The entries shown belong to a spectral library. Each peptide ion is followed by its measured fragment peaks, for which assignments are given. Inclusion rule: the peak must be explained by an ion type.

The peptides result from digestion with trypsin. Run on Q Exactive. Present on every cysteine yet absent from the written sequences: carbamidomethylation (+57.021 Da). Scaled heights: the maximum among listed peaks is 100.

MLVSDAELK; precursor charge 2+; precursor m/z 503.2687
84.08 (3) <imm(K-NH3)>
86.10 (20) <imm(L/I)>
104.05 (33) <imm(M)>
129.10 (6) <y(1)-H2O>
130.09 (3) <y(1)-NH3>
147.11 (8) <y(1)>
185.17 (5) <LV-CO internal>
187.07 (2) <DA internal>
187.11 (2) <VS internal>
201.09 (5) <AE internal>
203.07 (2) <SD internal>
213.16 (2) <LV internal>
217.14 (100) <a(2)>
245.13 (29) <b(2)>
260.20 (18) <y(2)>
274.10 (7) <SDA internal>
284.12 (1) <VSD-H2O internal>
302.13 (5) <VSD internal>
314.17 (3) <AEL internal>
316.11 (4) <DAE internal>
344.20 (2) <b(3)>
371.23 (6) <y(3)-H2O>
373.17 (5) <VSDA internal>
389.24 (3) <y(3)>
403.15 (19) <SDAE internal>
460.28 (17) <y(4)>
575.30 (8) <y(5)>
644.32 (1) <y(6)-H2O>
662.34 (46) <y(6)>
743.39 (3) <y(7)-H2O>
761.40 (61) <y(7)>
874.49 (14) <y(8)>
Assignment confidence: confident, 99%